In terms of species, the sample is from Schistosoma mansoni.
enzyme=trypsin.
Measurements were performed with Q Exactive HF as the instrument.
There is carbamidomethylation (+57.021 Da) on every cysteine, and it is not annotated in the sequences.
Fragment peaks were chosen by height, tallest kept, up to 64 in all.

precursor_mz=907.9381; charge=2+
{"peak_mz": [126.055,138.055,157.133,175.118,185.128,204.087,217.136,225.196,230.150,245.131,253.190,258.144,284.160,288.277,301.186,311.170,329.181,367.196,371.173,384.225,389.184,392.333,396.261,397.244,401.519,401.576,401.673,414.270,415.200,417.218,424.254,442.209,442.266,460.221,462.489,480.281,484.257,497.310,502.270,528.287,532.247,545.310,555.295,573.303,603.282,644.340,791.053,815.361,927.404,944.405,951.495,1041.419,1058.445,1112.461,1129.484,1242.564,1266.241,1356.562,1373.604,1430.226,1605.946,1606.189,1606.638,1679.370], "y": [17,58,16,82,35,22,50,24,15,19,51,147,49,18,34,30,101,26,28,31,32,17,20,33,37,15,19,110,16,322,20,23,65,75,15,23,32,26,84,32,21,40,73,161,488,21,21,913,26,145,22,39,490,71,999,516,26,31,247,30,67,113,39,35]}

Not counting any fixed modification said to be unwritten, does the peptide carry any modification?
No.

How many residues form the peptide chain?
17 residues long.

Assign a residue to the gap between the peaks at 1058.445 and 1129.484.
The gap is 71.039, which matches alanine (A), residue mass 71.037.

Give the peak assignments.
y(10) 1129.484 | y(7) 815.361 | y(11) 1242.564 | y(9) 1058.445 | y(5) 603.282 | y(3) 417.218 | y(12) 1373.604 | b(6) 573.303 | internal SGL 258.144 | y(8) 944.405 | a(5) 414.270 | b(4) 329.181 | y(1) 175.118 | b(6)-H2O 555.295 | y(10)-NH3 1112.461 | b(5) 442.266 | internal LM-CO 217.136 | a(6) 545.310 | y(9)-NH3 1041.419 | b(2) 185.128 | a(4) 301.186 | internal SGLM 389.184 | b(4)-H2O 311.170 | y(4) 532.247 | b(5)-H2O 424.254 | internal LM 245.131 | a(2) 157.133

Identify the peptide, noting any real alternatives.
LASGLMIANEPDADNQR
Match confidence: 99%

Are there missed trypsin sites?
Missed cleavages: none.

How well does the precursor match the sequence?
Calculated m/z 907.9387 implies an error of -0.7 ppm.

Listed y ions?
y1, y3, y4, y5, y7, y8, y9, y10, y11 and y12.